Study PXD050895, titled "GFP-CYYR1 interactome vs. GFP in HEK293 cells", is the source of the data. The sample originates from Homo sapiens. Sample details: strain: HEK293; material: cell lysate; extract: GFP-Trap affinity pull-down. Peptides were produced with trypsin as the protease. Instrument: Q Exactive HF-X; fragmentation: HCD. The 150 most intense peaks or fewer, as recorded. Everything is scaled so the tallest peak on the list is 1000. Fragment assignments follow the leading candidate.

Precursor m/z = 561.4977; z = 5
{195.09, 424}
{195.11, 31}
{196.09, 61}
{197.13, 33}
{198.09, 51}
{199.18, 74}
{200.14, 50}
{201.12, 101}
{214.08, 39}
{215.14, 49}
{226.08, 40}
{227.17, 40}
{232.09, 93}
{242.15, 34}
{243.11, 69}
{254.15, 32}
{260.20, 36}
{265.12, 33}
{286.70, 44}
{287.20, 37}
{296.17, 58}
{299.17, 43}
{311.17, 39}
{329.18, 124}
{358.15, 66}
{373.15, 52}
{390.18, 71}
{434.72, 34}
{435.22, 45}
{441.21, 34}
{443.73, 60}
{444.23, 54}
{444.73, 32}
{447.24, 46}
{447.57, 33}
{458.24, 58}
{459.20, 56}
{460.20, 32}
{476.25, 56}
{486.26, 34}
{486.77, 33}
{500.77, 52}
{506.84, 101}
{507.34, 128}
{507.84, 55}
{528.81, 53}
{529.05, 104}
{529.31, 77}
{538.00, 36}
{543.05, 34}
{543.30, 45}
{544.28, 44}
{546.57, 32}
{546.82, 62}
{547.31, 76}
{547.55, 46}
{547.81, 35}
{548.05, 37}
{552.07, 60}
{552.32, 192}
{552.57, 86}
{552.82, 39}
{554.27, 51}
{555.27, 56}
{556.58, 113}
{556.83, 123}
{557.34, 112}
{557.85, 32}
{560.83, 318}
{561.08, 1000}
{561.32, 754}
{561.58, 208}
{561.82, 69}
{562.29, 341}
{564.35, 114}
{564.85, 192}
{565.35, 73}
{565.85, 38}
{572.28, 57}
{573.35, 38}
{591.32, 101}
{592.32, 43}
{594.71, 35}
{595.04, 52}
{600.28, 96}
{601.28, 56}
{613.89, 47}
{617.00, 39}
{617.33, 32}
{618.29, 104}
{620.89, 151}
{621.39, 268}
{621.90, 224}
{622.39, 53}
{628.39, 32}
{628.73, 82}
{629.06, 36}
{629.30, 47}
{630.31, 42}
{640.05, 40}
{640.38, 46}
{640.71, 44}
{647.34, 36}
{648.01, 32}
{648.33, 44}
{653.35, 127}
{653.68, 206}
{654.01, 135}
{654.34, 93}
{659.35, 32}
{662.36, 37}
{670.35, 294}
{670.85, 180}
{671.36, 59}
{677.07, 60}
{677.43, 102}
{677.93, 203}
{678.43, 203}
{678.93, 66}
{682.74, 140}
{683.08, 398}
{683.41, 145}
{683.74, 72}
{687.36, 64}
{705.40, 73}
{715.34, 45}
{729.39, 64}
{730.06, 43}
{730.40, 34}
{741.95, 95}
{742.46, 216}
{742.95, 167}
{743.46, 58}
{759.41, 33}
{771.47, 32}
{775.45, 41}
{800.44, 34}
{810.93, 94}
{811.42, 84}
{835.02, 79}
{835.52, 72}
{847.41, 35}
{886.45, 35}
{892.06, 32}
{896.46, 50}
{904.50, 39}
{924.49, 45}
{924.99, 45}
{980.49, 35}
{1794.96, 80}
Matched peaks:
260.20  y2 +LK
662.36  y5 +QHH
775.45  y6 +I
904.50  y7 +E
573.35  y9²⁺ +LK
759.41  y12²⁺ +EKD
810.93  y13²⁺ +C
924.49  y15²⁺ +NL
659.35  y16³⁺ +Q
729.39  y18³⁺ +PL
243.11  b2 +QN
390.18  b3 +F
618.29  b5 +ID
715.34  b6 +P
886.45  b15²⁺
226.08  b2-NH3
373.15  b3-NH3
600.28  b5-H2O
601.28  b5-H2O M+1
924.99  y15²⁺ M+1
Proposed sequence: QNFIDPLQNLCEKDLKEIQHHLK
How sure: high, 90%
Could also be: none close
PTMs: none | Molecular formula: C124H199N35O37S | Theoretical neutral mass: 2802.4487 Da | Bond coverage: 14 of 22